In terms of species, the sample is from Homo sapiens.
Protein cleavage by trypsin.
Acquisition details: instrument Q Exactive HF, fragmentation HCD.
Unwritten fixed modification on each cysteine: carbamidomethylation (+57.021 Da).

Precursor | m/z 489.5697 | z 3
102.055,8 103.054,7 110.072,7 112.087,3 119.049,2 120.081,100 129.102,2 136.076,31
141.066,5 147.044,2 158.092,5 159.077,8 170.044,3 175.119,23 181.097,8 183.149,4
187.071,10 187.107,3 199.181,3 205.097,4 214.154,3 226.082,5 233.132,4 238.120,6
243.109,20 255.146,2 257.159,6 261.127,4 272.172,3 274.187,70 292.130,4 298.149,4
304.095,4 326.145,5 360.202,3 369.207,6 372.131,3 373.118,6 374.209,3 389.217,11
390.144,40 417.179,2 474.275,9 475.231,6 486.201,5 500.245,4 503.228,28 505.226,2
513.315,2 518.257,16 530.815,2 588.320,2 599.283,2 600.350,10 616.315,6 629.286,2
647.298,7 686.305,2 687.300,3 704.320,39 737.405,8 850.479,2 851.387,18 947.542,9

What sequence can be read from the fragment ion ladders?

Precursor (3+) at m/z 489.5697: neutral mass 1465.687 Da.

y series, C-terminal end first, starting from the mass of water plus a proton (19.018):
y1 175.119: +156.101 = R
y2 274.187: +99.068 = V
y3 389.217: +115.030 = D
y4 518.257: +129.040 = E
y5 647.298: +129.041 = E
y6 704.320: +57.022 = G
y7 851.387: +147.067 = F
Remainder from the last y ion to MH+: 615.31 = a gap (residues unknown)

b series, N-terminal end first, starting from the mass of a proton (1.007):
b2 243.109: +242.102 = a gap that could be N + Q
b3 390.144: +147.035 = M(+15.99)
b4 503.228: +113.084 = L/I
b5 616.315: +113.087 = L/I

Result: <242.102>M[+15.9949]LLFGEEDVR, incomplete where a mass is shown. Mass does not tell L from I, so L stands for either.

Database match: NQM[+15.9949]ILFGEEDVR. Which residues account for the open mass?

242.102 Da is NQ, whose residues add up to 242.102.
Whole peptide: calculated 1465.687 Da, measured 1465.687.

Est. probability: 0.99
Fragment assignments: 102.06 immonium E, 112.09 immonium R-NH3, 120.08 immonium F, 158.09 y1-NH3+, 159.08 int GE-CO, 175.12 y1+, 187.07 int GE, 205.10 int FG, 226.08 b2-NH3+, 233.13 int M[+15.9949]I-CO, 243.11 b2+, 257.16 y2-NH3+, 261.13 int M[+15.9949]I, 274.19 y2+, 326.15 b3-CH4SO+, 372.13 b3-H2O+, 373.12 b3-NH3+, 374.21 int M[+15.9949]IL, 389.22 y3+, 390.14 b3+, 475.23 a4+, 486.20 b4-NH3+, 500.25 y4-H2O+, 503.23 b4+, 518.26 y4+, 588.32 a5+, 599.28 b5-NH3+, 616.32 b5+, 629.29 y5-H2O+, 647.30 y5+, 686.31 y6-H2O+, 687.30 y6-NH3+, 704.32 y6+, 851.39 y7+